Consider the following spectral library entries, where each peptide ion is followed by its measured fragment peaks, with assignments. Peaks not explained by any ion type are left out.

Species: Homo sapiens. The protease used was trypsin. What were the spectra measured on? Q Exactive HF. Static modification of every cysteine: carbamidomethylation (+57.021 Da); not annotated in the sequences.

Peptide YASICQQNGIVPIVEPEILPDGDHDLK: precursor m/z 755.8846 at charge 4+
(147.113,12) = y1
(207.112,22) = a2
(235.107,19) = b2
(260.196,16) = y2
(304.128,14) = b3-H2O
(310.213,49) = int(IVP)
(322.140,8) = b3
(340.186,29) = int(PEI)
(417.154,8) = int(CQQ)
(439.255,61) = int(PIVE)
(448.710,8) = y8++
(512.285,21) = y4
(637.217,20) = int(PDGDHD)
(665.348,26) = int(PIVEPE)
(684.334,28) = y6
(799.356,9) = y7
(878.401,10) = y8-H2O
(896.409,100) = y8
(1004.421,8) = b9-H2O
(1005.420,10) = b9-NH3
(1009.493,24) = y9
(1022.437,36) = b9
(1122.566,10) = y10
(1135.509,9) = b10
(1330.663,9) = y12-H2O
(1348.673,68) = y12
(1477.711,12) = y13
(1576.769,10) = y14
Confidence: secure, 99%

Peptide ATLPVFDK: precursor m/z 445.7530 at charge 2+
(145.097,21) = a2
(147.113,19) = y1
(155.082,20) = b2-H2O
(173.092,19) = b2
(262.140,21) = y2
(268.165,17) = b3-H2O
(303.168,7) = y5++
(344.197,7) = int(PVF)
(391.196,4) = y3-H2O
(409.207,69) = y3
(459.225,19) = int(PVFD)
(508.275,15) = y4
(605.328,100) = y5
(718.409,17) = y6
Confidence: secure, 99%